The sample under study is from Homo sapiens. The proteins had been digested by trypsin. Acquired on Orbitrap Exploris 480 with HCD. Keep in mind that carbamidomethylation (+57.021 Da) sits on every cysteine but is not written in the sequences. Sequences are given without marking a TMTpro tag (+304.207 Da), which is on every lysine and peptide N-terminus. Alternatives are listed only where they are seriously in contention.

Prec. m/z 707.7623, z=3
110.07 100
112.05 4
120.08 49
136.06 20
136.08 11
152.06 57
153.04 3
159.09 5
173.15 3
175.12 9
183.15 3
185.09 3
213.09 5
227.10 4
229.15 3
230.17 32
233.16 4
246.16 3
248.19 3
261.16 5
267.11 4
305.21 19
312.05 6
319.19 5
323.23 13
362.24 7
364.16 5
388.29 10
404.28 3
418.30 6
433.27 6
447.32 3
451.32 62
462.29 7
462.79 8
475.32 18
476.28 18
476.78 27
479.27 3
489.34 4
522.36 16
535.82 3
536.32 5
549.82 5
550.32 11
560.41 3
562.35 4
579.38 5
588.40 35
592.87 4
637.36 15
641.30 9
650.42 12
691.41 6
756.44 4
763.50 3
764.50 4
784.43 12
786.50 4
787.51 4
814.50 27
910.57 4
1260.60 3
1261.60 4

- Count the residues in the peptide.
  It has 13 residues.

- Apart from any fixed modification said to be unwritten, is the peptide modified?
  Modifications to report: none.

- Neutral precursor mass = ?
  Taking the proton mass 1.00728 off the m/z and then multiplying by 3 gives 2120.265 Da.

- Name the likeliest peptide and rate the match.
  GLLPEHFLFLAQK, probability 99%

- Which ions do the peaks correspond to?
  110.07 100 immonium H
112.05 4 n/a
120.08 49 immonium F
136.06 20 n/a
136.08 11 n/a
152.06 57 n/a
153.04 3 n/a
159.09 5 n/a
173.15 3 n/a
175.12 9 n/a
183.15 3 n/a
185.09 3 n/a
213.09 5 n/a
227.10 4 int PE
229.15 3 n/a
230.17 32 n/a
233.16 4 int FL-CO
246.16 3 n/a
248.19 3 n/a
261.16 5 int FL
267.11 4 int EH
305.21 19 whole tag
312.05 6 n/a
319.19 5 n/a
323.23 13 n/a
362.24 7 b1
364.16 5 int PEH
388.29 10 n/a
404.28 3 n/a
418.30 6 n/a
433.27 6 n/a
447.32 3 a2
451.32 62 y1
462.29 7 n/a
462.79 8 n/a
475.32 18 b2
476.28 18 b6++
476.78 27 n/a
479.27 3 n/a
489.34 4 n/a
522.36 16 n/a
535.82 3 n/a
536.32 5 n/a
549.82 5 b7++
550.32 11 n/a
560.41 3 a3
562.35 4 y2-NH3
579.38 5 y2
588.40 35 b3
592.87 4 n/a
637.36 15 n/a
641.30 9 n/a
650.42 12 y3
691.41 6 n/a
756.44 4 n/a
763.50 3 y4
764.50 4 n/a
784.43 12 n/a
786.50 4 a5
787.51 4 n/a
814.50 27 b5
910.57 4 y5
1260.60 3 n/a
1261.60 4 n/a

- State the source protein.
  Signal transducer and activator of transcription 6 (STAT6, P42226), residues 468 to 480.

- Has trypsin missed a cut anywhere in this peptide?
  It has none.

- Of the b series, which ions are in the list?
  b1, b2, b3, b5, b6 and b7.

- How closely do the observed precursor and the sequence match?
  m/z (calc) = 707.7621; error = +0.4 ppm.